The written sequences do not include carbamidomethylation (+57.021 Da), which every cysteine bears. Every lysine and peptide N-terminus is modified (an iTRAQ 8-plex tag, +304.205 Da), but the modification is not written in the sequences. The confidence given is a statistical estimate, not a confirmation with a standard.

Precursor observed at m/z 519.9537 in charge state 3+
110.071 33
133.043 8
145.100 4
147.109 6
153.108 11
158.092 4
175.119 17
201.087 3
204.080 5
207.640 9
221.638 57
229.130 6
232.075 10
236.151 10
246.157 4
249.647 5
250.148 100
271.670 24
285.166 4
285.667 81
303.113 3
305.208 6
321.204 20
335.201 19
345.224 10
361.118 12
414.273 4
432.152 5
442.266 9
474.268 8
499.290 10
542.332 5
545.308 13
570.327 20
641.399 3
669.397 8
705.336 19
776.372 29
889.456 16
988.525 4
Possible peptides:
1. HGAVLACAEVAR | 99%
Modifications: only the fixed ones | Calculated mass: 1556.8400 Da | Matched intensity: 84% | Cleavages seen: 11 of 11 | Neutral mass: 1556.839 Da
Explained peaks:
ion	m/z
y1+	175.119
y2+	246.157
y3+	345.224
y4+	474.268
y5+	545.308
y6+	705.336
y7+	776.372
y8+	889.456
y9+	988.525
b1+	442.266
b1++	221.638
b2+	499.290
b2++	250.148
b3+	570.327
b3++	285.667
b4+	669.397
b4++	335.201
y1-NH3+	158.092
y2-NH3+	229.130
a1+	414.273
a3+	542.332
int AE	201.087
int AC-CO	204.080
int AC	232.075
int ACA	303.113
int CAE	361.118
int ACAE	432.152
immonium H	110.071
immonium C(cam)	133.043

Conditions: The sample was obtained from Capra hircus. Recorded for this sample: strain: Anhui white goat; material: ovary; itraq mix: prepubertal and pubertal ovaries. The protease used was trypsin. Measured on Q Exactive HF.